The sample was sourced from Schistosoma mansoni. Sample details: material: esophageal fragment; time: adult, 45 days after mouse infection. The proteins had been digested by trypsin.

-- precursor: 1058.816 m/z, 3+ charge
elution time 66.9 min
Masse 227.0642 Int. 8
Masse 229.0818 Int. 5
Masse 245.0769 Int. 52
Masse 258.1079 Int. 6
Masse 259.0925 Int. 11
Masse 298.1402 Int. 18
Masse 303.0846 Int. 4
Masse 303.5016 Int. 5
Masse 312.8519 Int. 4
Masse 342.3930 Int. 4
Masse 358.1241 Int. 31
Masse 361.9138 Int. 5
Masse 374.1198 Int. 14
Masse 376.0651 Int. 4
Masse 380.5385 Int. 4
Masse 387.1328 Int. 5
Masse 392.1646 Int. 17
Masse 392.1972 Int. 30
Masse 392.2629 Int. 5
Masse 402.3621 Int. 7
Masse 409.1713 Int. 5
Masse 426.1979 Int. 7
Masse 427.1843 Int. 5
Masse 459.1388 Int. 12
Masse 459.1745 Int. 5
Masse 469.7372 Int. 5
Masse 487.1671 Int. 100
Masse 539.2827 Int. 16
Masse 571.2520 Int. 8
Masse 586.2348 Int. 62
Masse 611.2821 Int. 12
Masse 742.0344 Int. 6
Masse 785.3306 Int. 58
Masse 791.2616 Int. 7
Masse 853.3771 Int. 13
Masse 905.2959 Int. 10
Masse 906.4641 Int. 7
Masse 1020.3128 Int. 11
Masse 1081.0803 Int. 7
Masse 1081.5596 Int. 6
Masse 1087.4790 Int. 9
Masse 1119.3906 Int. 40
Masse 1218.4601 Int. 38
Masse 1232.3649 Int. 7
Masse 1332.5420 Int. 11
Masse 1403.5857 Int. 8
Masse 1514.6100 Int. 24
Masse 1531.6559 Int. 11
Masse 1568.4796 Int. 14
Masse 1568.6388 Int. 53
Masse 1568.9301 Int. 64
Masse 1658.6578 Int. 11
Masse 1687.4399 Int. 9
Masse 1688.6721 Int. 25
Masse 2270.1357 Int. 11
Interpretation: EDLSPAEQIIFDKGWEDNAYNQYASDR (low)
Precursor neutral mass: 3173.426 Da
Assigned peaks:
- 227.06: b2-H2O
- 245.08: b2
- 427.18: b4-H2O
- 611.28: y5
- 853.38: y7
- 1087.48: y9
- 1688.67: y14